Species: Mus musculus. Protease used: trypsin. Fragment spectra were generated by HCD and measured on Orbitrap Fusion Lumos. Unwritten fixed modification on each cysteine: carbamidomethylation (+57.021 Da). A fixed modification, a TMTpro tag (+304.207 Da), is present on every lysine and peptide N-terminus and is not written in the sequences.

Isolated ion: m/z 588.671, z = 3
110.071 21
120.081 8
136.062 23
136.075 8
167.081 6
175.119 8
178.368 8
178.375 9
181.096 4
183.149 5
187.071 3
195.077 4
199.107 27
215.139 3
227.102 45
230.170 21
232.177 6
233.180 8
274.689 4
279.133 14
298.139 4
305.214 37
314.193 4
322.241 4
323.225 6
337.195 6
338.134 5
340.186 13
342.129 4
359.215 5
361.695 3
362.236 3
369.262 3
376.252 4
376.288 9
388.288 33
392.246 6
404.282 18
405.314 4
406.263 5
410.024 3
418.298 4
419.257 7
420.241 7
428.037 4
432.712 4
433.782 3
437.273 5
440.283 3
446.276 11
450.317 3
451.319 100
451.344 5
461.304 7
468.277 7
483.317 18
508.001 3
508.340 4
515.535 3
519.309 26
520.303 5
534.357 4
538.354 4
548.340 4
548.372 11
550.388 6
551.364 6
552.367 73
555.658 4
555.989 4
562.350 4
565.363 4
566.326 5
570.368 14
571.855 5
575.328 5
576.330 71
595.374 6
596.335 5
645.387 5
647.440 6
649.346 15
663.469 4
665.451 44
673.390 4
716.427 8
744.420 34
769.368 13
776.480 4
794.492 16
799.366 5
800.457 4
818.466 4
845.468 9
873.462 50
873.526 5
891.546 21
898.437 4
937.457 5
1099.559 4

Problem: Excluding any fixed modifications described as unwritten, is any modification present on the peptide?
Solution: No modifications to list.

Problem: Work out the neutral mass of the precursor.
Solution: Result 1762.991 Da; calc: (m/z − 1.00728) × 3.

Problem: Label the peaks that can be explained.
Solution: 451.319: y1 +K | 552.367: y2 +T | 665.451: y3 +L | 794.492: y4 +E | 891.546: y5 +P | 446.276: y5²⁺ | 404.282: b1 +V | 519.309: b2 +D | 576.330: b3 +G | 673.390: b4 +P | 744.420: b5 +A | 873.462: b6 +E | 1099.559: b8 +PE | 534.357: y2-H2O | 647.440: y3-H2O | 776.480: y4-H2O | 437.273: y5-H2O²⁺ | 376.288: a1 | 548.340: a3 | 645.387: a4 | 716.427: a5 | 845.468: a6 | 199.107: EP-CO internal | 215.139: LT internal | 227.102: EP internal | 298.139: PAE internal | 340.186: PEL internal | 305.214: cleaved tag

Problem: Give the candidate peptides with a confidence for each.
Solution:
  VDGPAEPELTK (confidence 0.99)

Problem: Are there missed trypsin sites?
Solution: There are none.

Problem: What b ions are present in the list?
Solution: b1, b2, b3, b4, b5, b6 and b8.